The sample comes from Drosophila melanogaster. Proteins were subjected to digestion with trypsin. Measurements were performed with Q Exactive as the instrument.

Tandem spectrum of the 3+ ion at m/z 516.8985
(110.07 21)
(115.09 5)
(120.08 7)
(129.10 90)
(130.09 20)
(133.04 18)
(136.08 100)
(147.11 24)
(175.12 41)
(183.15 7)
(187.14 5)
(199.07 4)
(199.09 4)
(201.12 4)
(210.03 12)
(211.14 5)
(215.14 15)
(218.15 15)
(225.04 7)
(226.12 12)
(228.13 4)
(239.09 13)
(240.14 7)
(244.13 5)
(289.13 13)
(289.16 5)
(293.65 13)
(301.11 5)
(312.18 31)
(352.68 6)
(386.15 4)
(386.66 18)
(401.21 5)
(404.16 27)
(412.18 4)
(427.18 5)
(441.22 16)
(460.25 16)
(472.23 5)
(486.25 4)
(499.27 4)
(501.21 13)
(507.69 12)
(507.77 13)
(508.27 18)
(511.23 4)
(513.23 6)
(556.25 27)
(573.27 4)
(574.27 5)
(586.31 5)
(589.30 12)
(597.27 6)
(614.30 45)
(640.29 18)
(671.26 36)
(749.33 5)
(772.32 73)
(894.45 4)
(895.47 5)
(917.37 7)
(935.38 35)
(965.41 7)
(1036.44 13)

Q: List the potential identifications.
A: C[Carbamidomethyl]KDPLYTDDEHR
Probability correct: 0.99

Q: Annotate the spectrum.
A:
136.08	immonium Y
772.32	y6
614.30	b5
175.12	y1
935.38	y7
312.18	y2
556.25	y4
404.16	b3
110.07	immonium H
133.04	a1
386.66	y6^2
441.22	y3
289.13	b2
501.21	b4
917.37	y7-18
183.15	int PL-28
597.27	b5-17
211.14	int PL
244.13	int KD
386.15	b3-18
573.27	y9^2
Likely co-fragmented peptide: LEKDNAIDKADTC[Carbamidomethyl]ENQAK/4 at m/z 516.50, with y1 147.11, y2 218.15, y4 460.25, y5 589.30, y6 749.33, y9 1036.44